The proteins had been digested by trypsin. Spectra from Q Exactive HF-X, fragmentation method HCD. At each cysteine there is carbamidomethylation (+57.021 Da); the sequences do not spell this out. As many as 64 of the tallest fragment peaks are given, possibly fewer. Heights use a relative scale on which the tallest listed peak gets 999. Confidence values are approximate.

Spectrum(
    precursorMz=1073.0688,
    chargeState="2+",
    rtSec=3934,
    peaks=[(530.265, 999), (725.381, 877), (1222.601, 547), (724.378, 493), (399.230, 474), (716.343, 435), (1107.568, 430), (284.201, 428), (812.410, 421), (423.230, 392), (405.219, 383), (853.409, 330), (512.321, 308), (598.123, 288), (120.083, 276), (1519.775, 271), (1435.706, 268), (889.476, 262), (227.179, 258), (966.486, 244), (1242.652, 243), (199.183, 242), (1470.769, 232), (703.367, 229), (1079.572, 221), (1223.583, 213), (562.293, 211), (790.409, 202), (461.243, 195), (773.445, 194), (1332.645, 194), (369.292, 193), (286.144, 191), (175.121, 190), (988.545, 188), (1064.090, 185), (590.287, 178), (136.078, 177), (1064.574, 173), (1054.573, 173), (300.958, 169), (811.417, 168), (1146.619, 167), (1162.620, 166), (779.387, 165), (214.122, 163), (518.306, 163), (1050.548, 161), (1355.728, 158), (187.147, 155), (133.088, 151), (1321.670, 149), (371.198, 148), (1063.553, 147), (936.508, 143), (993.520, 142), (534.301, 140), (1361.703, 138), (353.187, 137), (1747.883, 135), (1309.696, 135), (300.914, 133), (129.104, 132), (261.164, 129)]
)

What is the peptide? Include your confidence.
1. LGLDYLDLYLIHWPGNDK - 99%

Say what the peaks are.
| m/z | ion |
|---|---|
| 129.104 | y1-H2O |
| 136.078 | immonium Y |
| 284.201 | b3 |
| 286.144 | int GLD |
| 399.230 | b4 |
| 530.265 | y5 |
| 534.301 | a5 |
| 562.293 | b5 |
| 716.343 | y6 |
| 790.409 | b7 |
| 853.409 | y7 |
| 966.486 | y8 |
| 1079.572 | y9 |
| 1242.652 | y10 |
| 1355.728 | y11 |
| 1470.769 | y12 |